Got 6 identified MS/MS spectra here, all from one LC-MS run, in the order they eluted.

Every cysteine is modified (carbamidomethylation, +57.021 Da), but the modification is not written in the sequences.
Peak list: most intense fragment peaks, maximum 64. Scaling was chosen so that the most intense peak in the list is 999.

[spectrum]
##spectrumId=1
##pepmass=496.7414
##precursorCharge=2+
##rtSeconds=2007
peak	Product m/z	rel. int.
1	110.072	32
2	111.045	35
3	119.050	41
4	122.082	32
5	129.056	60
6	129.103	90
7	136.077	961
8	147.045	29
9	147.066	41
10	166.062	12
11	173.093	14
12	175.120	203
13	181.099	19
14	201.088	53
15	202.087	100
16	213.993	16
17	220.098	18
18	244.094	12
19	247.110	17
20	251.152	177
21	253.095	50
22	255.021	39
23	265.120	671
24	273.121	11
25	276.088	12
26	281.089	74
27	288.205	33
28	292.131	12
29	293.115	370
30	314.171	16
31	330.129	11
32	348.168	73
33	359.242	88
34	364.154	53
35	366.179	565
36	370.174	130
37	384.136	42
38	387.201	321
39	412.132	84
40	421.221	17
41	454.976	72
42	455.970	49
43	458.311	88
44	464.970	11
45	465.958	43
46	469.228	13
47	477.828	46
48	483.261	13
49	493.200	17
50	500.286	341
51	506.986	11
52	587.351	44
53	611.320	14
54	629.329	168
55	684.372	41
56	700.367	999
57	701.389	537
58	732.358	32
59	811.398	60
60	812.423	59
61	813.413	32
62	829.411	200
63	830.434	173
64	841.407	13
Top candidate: YQ(deam)AEIPDR
Est. probability: 99%
Modifications: deamidation on Q2 | Theoretical neutral mass: 991.4611 Da | Precursor error: +7.2 ppm | Taxon: Homo sapiens | Order not fixed by the main ion series: P6-D7
Assignments: Imm-Y (136.08); Q(deam)A-CO internal (173.09); y1 (175.12); Q(deam)A internal (201.09); a2 (265.12); y2-NH3 (273.12); b2-NH3 (276.09); b2 (293.12); AEI internal (314.17); Q(deam)AE internal (330.13); b3 (364.15); y3-NH3 (370.17); y3 (387.20); y4-NH3 (483.26); b4 (493.20); y4 (500.29); y5-H2O (611.32); y5 (629.33); y6 (700.37); y7-H2O (811.40); y7 (829.41)

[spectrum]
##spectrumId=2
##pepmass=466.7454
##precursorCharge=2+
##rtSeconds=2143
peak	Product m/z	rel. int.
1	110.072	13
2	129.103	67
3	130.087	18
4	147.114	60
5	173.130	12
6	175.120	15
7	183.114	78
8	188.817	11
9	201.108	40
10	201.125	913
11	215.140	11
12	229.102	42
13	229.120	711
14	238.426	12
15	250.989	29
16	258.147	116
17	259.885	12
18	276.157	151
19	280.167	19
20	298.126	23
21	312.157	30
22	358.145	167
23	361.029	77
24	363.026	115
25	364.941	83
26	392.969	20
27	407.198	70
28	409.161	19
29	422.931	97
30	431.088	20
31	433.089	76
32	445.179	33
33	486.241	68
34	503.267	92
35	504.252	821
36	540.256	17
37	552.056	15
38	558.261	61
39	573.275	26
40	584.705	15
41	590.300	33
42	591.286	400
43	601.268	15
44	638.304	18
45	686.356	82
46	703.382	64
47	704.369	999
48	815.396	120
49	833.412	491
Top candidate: VELSPMQ(deam)K
Est. probability: 99%
Modifications: deamidation on Q7 | Theoretical neutral mass: 931.4685 Da | Precursor error: +8.3 ppm | Order not fixed by the main ion series: none
Assignments: y1-H2O (129.10); y1-NH3 (130.09); y1 (147.11); PM-CO internal (201.11); a2 (201.13); PM internal (229.10); b2 (229.12); y2-H2O (258.15); y2 (276.16); PMQ(deam) internal (358.15); y3 (407.20); SPMQ(deam) internal (445.18); y4-H2O (486.24); y4 (504.25); y5-H2O (573.28); y5 (591.29); y6-H2O (686.36); y6 (704.37); y7-H2O (815.40); y7 (833.41)

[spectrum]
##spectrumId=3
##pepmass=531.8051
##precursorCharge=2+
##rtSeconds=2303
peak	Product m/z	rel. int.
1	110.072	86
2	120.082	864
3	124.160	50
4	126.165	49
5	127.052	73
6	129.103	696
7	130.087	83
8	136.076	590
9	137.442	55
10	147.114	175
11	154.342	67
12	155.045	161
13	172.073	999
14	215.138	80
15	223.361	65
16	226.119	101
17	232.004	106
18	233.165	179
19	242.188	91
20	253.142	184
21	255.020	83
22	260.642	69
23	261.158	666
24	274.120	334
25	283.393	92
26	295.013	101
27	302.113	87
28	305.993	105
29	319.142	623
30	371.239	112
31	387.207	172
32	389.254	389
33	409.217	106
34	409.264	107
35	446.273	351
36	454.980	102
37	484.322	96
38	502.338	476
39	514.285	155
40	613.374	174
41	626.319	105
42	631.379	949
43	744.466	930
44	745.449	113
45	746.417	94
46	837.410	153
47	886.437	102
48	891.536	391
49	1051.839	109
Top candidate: GNFLEIKNK
Est. probability: 99%
Modifications: none | Theoretical neutral mass: 1061.5869 Da | Precursor error: +8.2 ppm | Taxon: Homo sapiens | Order not fixed by the main ion series: G1-N2
Assignments: Imm-F (120.08); y1-H2O (129.10); y1-NH3 (130.09); y1 (147.11); b2-NH3 (155.05); b2 (172.07); IK internal (242.19); y2 (261.16); b3-NH3 (302.11); b3 (319.14); y3-H2O (371.24); y3 (389.25); y7²⁺ (446.27); y4 (502.34); y5-H2O (613.37); y5 (631.38); y6 (744.47); y7 (891.54)

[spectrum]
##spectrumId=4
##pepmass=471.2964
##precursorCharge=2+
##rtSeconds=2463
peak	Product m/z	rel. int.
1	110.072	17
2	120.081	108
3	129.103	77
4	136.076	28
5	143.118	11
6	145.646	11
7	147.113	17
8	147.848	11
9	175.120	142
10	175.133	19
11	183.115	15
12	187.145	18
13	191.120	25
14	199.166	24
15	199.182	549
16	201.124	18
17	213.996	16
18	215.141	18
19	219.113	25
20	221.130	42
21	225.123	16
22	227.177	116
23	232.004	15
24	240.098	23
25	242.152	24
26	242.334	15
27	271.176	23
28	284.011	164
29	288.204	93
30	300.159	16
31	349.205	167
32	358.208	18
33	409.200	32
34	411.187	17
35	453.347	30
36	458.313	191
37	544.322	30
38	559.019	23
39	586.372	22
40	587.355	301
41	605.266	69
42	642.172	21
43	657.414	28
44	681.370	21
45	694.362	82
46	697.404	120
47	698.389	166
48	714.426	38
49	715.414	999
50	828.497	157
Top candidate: IIQQ(deam)GLIR
Est. probability: 98%
Modifications: deamidation on Q4 | Theoretical neutral mass: 940.5706 Da | Precursor error: +8.1 ppm | Taxon: Homo sapiens | Order not fixed by the main ion series: G5-L6
Assignments: y1 (175.12); a2 (199.18); b2 (227.18); IQ internal (242.15); y2-NH3 (271.18); y2 (288.20); Q(deam)GL internal (300.16); y6²⁺ (358.21); y4 (458.31); y5 (587.36); y6-NH3 (698.39); y6 (715.41); y7 (828.50)

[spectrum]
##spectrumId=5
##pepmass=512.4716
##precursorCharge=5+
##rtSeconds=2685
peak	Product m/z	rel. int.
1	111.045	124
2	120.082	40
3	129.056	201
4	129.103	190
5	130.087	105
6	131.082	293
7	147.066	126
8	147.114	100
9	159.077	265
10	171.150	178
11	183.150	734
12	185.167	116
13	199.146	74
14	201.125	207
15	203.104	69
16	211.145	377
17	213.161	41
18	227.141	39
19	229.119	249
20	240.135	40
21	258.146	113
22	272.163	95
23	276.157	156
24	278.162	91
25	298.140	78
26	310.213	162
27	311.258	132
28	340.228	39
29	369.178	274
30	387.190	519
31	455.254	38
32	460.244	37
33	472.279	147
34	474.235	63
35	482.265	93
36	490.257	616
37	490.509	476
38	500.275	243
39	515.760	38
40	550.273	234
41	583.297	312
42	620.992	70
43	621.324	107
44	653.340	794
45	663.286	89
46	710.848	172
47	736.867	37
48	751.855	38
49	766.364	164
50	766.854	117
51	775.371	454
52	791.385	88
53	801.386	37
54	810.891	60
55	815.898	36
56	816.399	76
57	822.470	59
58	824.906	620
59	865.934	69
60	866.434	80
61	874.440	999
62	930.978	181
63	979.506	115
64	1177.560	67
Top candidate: SAIDLTPIVVEDKEEKKEEEEK
Est. probability: 99%
Modifications: none | Theoretical neutral mass: 2557.3011 Da | Precursor error: +8.0 ppm | Taxon: Homo sapiens | Order not fixed by the main ion series: S1-A2
Assignments: y1-H2O (129.10); y1-NH3 (130.09); a2 (131.08); y1 (147.11); b2 (159.08); VV-CO internal (171.15); PI-CO internal (183.15); IV-CO internal (185.17); VV internal (199.15); ID-CO internal (201.13); y3²⁺ (203.10); PI internal (211.15); IV internal (213.16); ID internal (229.12); y2-H2O (258.15); b3 (272.16); y2 (276.16); PIV internal (310.21); b4-H2O (369.18); b4 (387.19); y7²⁺ (460.24); a5 (472.28); y11³⁺ (474.24); b5-H2O (482.27); b5 (500.28); y8-H2O²⁺ (515.76); y13³⁺ (550.27); y14³⁺ (583.30); y15³⁺ (620.99); y15³⁺ iso1 (621.32); y10²⁺ (653.34); y5 (663.29); y11²⁺ (710.85); y12-H2O²⁺ (766.36); y12-NH3²⁺ (766.85); y12²⁺ (775.37); y6 (791.39); y13-H2O²⁺ (815.90); y13-NH3²⁺ (816.40); y13²⁺ (824.91); y14-NH3²⁺ (865.93); y14-NH3²⁺ iso1 (866.43); y14²⁺ (874.44); y15²⁺ (930.98); y16²⁺ (979.51); y9 (1177.56)

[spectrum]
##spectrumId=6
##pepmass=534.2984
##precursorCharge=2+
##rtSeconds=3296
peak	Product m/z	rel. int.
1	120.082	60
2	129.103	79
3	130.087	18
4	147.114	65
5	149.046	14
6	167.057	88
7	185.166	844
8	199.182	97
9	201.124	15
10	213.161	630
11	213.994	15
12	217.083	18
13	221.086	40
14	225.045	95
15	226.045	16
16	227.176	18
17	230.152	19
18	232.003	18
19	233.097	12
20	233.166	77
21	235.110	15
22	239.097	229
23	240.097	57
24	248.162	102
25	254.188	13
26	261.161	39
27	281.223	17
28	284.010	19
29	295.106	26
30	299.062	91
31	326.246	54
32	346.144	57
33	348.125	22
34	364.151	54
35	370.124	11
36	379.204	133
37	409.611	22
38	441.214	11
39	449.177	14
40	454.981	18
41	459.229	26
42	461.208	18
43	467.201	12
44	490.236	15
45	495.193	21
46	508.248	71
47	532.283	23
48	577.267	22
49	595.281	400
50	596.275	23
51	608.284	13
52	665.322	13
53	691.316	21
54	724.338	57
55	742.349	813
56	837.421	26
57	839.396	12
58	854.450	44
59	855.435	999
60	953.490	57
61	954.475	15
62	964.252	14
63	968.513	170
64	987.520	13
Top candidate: VLIFSQ(deam)MTK
Est. probability: 99%
Modifications: deamidation on Q6 | Theoretical neutral mass: 1066.5733 Da | Precursor error: +8.4 ppm | Order not fixed by the main ion series: none
Assignments: Imm-F (120.08); y1-H2O (129.10); y1-NH3 (130.09); y1 (147.11); a2 (185.17); LI-CO internal (199.18); b2 (213.16); SQ(deam) internal (217.08); LI internal (227.18); y2-H2O (230.15); MT internal (233.10); IF-CO internal (233.17); FS internal (235.11); y2 (248.16); IF internal (261.16); b3 (326.25); FSQ(deam)-H2O internal (346.14); SQ(deam)M internal (348.13); FSQ(deam) internal (364.15); y3 (379.20); y4-H2O (490.24); FSQ(deam)M internal (495.19); y4 (508.25); y5-H2O (577.27); y5 (595.28); y6-H2O (724.34); y6 (742.35); y7-H2O (837.42); y7 (855.44); y8 (968.51)

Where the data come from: Organism: Homo sapiens. Protein cleavage by trypsin. The fragmentation method was HCD.